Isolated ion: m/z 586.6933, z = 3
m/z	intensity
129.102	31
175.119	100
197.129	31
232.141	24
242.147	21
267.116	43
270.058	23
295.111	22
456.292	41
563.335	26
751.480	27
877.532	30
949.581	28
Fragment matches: 175.119 (y_1), 456.292 (y_4), 751.480 (y_7), 949.581 (y_9), 197.129 (internal-PV)
Proposed sequence: LGGGVAQILPTPVVPLAR, outside chance; else LGGGVAQILPTPVVPIAR, outside chance
Measured neutral mass: 1757.058 Da

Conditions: The sample comes from Microbacterium sp. Sample conditions: strain: HG3. Digestion protease: trypsin. Note that the instrument was Q Exactive HF.